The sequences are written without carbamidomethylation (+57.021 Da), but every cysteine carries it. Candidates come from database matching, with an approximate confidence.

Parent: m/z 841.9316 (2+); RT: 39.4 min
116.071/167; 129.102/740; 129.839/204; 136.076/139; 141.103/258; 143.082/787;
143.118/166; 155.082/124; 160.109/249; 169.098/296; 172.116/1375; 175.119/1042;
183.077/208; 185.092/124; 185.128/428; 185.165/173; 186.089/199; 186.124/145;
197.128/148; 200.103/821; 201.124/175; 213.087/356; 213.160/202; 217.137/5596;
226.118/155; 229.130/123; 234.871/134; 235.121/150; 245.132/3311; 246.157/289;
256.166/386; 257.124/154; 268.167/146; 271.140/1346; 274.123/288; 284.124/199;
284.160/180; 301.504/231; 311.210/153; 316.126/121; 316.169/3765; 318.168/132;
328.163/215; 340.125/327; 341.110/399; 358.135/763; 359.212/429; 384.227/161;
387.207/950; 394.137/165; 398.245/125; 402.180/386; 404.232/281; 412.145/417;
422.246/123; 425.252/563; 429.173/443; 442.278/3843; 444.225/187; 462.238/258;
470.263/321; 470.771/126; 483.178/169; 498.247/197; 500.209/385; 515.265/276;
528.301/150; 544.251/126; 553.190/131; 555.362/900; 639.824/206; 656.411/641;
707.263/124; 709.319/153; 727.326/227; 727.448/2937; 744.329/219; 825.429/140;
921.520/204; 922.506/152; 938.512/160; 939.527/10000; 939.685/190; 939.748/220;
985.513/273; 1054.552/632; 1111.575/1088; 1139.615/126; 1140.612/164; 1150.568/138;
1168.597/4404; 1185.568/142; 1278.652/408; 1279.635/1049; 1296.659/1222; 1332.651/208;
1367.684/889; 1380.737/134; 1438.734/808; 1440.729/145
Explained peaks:
939.527: y9+
217.137: a2+
1168.597: y12+
442.278: y4+
316.169: b3+
245.132: b2+
727.448: y7+
271.140: AAQ internal
1296.659: y13+
1111.575: y11+
1279.635: y13-NH3+
175.119: y1+
387.207: b4+
555.362: y5+
1367.684: y14+
200.103: AQ internal
1438.734: y15+
143.082: AA internal
358.135: QGGD internal
656.411: y6+
1054.552: y10+
425.252: y4-NH3+
359.212: a4+
185.128: IA internal
1278.652: y13-H2O+
256.166: IAA internal
213.087: DP internal
470.263: y9++
246.157: y2+
515.265: b5+
744.329: b8+
328.163: AAQG internal
639.824: y13-H2O++
921.520: y9-H2O+
186.089: QG internal
284.124: PDA internal
384.227: IAAQ internal
257.124: AQG internal
922.506: y9-NH3+
197.128: PV internal
268.167: PVA internal
185.092: DP-CO internal
229.130: y2-NH3+
Peptide: MIAAQGGDPDATLPVAR
Probability correct: 99%
Close rivals: none
Precursor error: +1.7 ppm
Intensity explained: 80%
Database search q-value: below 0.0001

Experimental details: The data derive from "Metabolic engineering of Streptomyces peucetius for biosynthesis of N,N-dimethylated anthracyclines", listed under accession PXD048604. The sample was taken from Streptomyces peucetius subsp. caesius. Protease: trypsin. For these measurements the instrument was Q Exactive HF and fragmentation was done by HCD.